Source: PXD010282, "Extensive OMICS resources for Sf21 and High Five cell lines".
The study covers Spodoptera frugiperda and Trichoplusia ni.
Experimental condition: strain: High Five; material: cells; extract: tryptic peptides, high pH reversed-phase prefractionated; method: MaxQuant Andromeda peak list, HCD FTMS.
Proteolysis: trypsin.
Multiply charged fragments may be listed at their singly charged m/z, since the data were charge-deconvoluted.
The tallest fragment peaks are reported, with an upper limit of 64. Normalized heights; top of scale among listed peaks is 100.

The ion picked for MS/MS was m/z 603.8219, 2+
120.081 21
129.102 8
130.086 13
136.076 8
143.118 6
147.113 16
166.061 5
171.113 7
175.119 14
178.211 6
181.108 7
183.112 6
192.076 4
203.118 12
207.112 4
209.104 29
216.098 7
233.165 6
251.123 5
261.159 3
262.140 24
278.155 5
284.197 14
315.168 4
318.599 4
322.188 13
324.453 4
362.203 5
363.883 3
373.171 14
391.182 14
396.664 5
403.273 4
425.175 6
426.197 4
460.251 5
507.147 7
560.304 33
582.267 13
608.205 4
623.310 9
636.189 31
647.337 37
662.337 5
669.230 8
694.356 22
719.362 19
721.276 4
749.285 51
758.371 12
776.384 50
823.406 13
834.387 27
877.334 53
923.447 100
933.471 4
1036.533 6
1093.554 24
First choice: LGIFESPTGTGK
Estimated probability: 99%
Could also be: n/a
Modifications: none
Elemental formula: C54H87N13O18
Error: +0.0 ppm
Matched intensity: 44%
Measured neutral mass: 1205.629 Da
Annotated peaks: 147.113 (y1), 362.203 (y4), 776.384 (y8), 923.447 (y9), 1036.533 (y10), 1093.554 (y11), 171.113 (b2), 284.197 (b3), 560.304 (b5), 647.337 (b6), 129.102 (y1-18), 130.086 (y1-17), 315.168 (y7-18(2+)), 758.371 (y8-18), 143.118 (a2), 216.098 (int(GTG)), 233.165 (int(IF-28)), 261.159 (int(IF)), 120.081 (imm F)